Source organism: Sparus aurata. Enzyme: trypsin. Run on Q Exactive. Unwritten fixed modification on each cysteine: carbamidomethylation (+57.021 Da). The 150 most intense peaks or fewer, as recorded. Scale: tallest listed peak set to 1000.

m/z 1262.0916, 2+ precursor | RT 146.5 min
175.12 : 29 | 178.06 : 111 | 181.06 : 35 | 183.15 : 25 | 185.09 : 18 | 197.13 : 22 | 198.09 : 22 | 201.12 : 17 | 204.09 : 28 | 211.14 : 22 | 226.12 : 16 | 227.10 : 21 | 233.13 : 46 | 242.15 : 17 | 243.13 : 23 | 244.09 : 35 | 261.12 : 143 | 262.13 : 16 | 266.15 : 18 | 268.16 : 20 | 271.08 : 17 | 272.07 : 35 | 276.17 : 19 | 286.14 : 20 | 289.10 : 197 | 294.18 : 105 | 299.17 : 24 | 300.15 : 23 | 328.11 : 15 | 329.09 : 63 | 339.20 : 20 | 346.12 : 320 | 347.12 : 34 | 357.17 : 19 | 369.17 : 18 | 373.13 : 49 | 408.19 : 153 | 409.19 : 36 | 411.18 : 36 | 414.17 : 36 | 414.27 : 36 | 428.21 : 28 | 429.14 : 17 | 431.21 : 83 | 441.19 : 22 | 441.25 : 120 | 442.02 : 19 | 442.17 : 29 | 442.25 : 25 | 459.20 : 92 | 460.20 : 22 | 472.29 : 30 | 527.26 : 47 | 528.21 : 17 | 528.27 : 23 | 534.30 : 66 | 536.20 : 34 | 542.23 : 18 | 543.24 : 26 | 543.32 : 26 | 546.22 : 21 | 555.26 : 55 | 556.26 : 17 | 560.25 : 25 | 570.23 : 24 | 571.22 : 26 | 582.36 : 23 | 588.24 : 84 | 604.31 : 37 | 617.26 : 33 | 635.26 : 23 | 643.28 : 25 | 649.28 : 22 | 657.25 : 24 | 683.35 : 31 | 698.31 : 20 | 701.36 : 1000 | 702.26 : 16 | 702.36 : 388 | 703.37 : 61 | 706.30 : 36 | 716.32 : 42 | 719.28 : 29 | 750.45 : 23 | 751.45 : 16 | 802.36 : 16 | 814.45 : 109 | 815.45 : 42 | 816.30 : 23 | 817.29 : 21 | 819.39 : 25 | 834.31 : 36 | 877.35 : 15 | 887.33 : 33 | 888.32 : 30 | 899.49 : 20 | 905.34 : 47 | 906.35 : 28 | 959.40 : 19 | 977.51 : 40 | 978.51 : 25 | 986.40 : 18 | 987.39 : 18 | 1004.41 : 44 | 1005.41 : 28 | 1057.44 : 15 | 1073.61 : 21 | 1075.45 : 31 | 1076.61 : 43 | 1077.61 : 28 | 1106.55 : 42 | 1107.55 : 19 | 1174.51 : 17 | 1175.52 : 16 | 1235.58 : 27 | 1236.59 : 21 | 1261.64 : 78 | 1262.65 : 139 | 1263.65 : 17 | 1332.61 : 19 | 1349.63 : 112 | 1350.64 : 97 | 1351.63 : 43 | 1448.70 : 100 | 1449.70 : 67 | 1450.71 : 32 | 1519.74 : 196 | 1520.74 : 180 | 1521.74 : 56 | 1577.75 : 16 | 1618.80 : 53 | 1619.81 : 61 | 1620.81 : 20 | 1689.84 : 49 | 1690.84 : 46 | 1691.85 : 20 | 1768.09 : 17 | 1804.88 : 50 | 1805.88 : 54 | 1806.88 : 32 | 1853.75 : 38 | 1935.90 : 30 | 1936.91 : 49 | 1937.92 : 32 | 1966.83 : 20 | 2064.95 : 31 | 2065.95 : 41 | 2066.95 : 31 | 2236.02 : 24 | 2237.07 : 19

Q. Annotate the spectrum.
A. 294.18 y2 +FK | 441.25 y3 +F | 604.31 y4 +Y | 701.36 y5 +P | 814.45 y6 +I | 977.51 y7 +Y | 1106.55 y8 +E | 1349.63 y10 +NE | 1448.70 y11 +V | 1519.74 y12 +A | 1618.80 y13 +V | 1689.84 y14 +A | 1804.88 y15 +D | 1935.90 y16 +M | 2064.95 y17 +E | 289.10 b2 +CQ | 346.12 b3 +G | 459.20 b4 +L | 588.24 b5 +E | 719.28 b6 +M | 834.31 b7 +D | 905.34 b8 +A | 1004.41 b9 +V | 1075.45 b10 +A | 1174.51 b11 +V | 276.17 y2-H2O | 1332.61 y10-NH3 | 271.08 b2-H2O | 272.07 b2-NH3 | 328.11 b3-H2O | 329.09 b3-NH3 | 441.19 b4-H2O | 442.17 b4-NH3 | 570.23 b5-H2O | 571.22 b5-NH3 | 816.30 b7-H2O | 887.33 b8-H2O | 986.40 b9-H2O | 1057.44 b10-H2O | 431.21 a4 | 560.25 a5 | 877.35 a8 | 183.15 internal IP-CO | 211.14 internal IP | 233.13 internal PY-CO | 242.15 internal AVA | 243.13 internal LE | 244.09 internal NE | 261.12 internal PY | 286.14 internal DAV | 299.17 internal QGL | 300.15 internal GLE | 357.17 internal DAVA | 373.13 internal NEE | 408.19 internal PYF | 428.21 internal QGLE | 536.20 internal NEEY | 555.26 internal PYFF | 262.13 internal PY+i | 347.12 b3+i | 409.19 internal PYF+i | 442.25 y3+i | 460.20 b4+i | 556.26 internal PYFF+i | 702.36 y5+i | 703.37 y5+2i | 815.45 y6+i | 906.35 b8+i | 978.51 y7+i | 987.39 b9-H2O+i | 1005.41 b9+i | 1107.55 y8+i | 1175.52 b11+i | 1350.64 y10+i | 1351.63 y10+2i | 1449.70 y11+i | 1450.71 y11+2i | 1520.74 y12+i | 1521.74 y12+2i | 1619.81 y13+i | 1620.81 y13+2i | 1690.84 y14+i | 1691.85 y14+2i | 1805.88 y15+i | 1806.88 y15+2i | 1936.91 y16+i | 1937.92 y16+2i | 2065.95 y17+i | 2066.95 y17+2i

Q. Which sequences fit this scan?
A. CQGLEMDAVAVNEEYIPYFFK
Estimated probability: 90%

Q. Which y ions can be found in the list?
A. y2, y3, y4, y5, y6, y7, y8, y10, y11, y12, y13, y14, y15, y16 and y17.

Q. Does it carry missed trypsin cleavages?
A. Missed sites: 0.

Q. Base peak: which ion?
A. Ion y5 is the peak at m/z 701.36: the last 5 residues (PYFFK), charge 1+.

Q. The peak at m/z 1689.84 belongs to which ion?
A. At m/z 1689.84 the ion is y14, which denotes the last 14 residues (AVAVNEEYIPYFFK), charge 1+.